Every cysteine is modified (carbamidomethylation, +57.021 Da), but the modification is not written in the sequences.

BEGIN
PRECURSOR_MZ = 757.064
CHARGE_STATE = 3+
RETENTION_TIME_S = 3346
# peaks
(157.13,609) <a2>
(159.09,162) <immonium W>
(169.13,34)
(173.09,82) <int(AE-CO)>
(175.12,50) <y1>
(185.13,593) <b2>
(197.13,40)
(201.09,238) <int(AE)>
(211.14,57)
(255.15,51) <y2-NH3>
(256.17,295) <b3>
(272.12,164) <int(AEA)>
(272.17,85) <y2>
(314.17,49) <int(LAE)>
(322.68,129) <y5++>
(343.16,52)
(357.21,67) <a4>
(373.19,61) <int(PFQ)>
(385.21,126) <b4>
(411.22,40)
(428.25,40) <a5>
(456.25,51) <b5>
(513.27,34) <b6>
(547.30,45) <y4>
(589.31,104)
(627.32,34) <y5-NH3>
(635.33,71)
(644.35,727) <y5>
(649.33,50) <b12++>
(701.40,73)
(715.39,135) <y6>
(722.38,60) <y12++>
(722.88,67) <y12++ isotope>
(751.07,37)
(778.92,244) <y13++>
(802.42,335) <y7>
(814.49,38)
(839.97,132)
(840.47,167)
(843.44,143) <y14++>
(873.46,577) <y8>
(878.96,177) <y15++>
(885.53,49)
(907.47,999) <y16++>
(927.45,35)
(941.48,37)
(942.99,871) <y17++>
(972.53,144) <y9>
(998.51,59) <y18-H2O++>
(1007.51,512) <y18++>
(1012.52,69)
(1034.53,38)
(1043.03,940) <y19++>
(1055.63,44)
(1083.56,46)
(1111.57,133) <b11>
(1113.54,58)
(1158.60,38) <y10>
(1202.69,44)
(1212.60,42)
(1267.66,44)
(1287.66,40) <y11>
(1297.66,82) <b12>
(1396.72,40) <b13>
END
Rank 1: ALAEAGAEIREWVASAPFQPR [99%]
Molecular formula: C102H157N29O30
Share of listed intensity explained: 87%
Cleavages seen: 18 of 20
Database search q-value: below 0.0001
Protein: Phosphoenolpyruvate synthase (ppsA, Q0KA33)
Taxon: Cupriavidus necator
Observed mass: 2268.170 Da

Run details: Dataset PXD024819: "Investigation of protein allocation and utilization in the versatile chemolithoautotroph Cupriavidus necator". The sample originates from Cupriavidus necator H16. Cleaved with trypsin. Instrument: Q Exactive HF; fragmentation: HCD.